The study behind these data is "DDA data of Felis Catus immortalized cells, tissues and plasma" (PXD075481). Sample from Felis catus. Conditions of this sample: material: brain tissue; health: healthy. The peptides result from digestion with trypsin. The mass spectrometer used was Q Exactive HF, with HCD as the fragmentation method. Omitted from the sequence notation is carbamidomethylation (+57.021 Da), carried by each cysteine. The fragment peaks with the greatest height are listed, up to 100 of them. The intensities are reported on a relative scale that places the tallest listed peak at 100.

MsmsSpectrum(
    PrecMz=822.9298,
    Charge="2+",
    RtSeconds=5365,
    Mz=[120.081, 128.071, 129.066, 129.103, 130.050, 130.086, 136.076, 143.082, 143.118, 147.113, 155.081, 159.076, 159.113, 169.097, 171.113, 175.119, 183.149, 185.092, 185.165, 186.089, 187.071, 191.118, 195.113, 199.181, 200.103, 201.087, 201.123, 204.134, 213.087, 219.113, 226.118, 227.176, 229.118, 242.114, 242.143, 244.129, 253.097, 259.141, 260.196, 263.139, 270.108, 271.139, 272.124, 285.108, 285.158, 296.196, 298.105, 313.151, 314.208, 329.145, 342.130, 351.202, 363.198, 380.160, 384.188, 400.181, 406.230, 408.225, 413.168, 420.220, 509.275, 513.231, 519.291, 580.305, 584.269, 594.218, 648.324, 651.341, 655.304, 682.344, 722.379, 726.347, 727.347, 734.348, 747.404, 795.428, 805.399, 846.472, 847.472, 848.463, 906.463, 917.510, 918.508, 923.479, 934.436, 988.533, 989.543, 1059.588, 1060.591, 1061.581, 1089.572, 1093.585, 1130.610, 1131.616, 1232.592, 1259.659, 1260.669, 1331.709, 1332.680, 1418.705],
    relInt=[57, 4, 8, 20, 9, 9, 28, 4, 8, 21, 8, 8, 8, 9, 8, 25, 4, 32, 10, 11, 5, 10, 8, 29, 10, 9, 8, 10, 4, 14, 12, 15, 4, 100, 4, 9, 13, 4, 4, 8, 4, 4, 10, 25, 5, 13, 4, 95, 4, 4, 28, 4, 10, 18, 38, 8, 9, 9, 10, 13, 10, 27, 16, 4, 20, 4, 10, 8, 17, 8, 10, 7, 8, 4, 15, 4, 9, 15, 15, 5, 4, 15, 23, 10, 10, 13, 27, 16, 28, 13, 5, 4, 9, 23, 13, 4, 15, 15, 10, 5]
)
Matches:
1) IISVGLQEASEEELK: fairly confident
Theoretical neutral mass: 1643.8618 Da; Error: -10.2 ppm; Bonds covered: 8 of 14; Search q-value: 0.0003; Protein: VWFA domain-containing protein (COL6A6, A0ABI7ZNB0); Residues: 164-178
Ions assigned: 129.103 is y1-H2O; 130.086 is y1-NH3; 147.113 is y1; 199.181 is a2; 227.176 is b2; 260.196 is y2; 296.196 is b3-H2O; 314.208 is b3; 734.348 is y6; 805.399 is y7; 934.436 is y8; 1232.592 is y11; 1418.705 is y13